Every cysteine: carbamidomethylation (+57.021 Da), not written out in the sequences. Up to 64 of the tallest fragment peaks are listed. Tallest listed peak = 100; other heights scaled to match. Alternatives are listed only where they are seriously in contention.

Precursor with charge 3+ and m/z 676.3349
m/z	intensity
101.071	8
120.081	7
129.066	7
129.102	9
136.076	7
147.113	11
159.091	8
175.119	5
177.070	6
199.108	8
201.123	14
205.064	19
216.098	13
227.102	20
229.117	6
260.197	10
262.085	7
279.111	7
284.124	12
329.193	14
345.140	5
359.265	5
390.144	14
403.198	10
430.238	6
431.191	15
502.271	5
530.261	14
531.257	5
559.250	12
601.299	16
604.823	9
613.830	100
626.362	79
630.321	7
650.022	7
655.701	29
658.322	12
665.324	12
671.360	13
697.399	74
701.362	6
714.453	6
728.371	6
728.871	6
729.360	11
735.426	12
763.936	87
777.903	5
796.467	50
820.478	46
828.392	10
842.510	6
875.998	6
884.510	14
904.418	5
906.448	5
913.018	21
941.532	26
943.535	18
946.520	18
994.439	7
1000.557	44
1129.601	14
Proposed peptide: TNEQVILNTWYGGEM[Oxidation]KK
How sure: fairly confident
PTMs: oxidation on M15 | Theoretical neutral mass: 2025.9830 Da | Matched intensity: 10% | Protein match: Phosphoenolpyruvate carboxykinase (ATP) (pckA, A0A6N2V4I3) | Position in protein: 191-207 | Organism: Bacteroides intestinalis | Neutral mass: 2025.983 Da
Annotated peaks:
  216.098 b2
  665.324 y6
  147.113 y1
  828.392 y7
  129.102 y1-18
  159.091 immonium W
  101.071 immonium Q
  136.076 immonium Y
  728.871 y12(2+) iso1
  728.371 y12(2+)
  345.140 b3
  906.448 y15(2+)
  777.903 y13(2+)
Probably mixed in: M[Oxidation]GGQLGGDRVTVQNLQVLK (3+, m/z 677.03): b2 205.064, y2 260.197, b3 262.085, y3 359.265, b4 390.144, y6 714.453, y7 842.510

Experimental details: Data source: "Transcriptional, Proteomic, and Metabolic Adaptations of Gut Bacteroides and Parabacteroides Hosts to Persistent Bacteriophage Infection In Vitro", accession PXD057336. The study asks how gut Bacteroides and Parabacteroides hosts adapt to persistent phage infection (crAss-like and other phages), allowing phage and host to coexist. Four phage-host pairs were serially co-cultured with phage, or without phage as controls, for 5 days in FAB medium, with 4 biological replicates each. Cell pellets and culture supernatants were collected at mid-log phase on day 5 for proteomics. The peptides come from proteins digested with trypsin. For these measurements the instrument was Orbitrap Exploris 480 and fragmentation was done by HCD.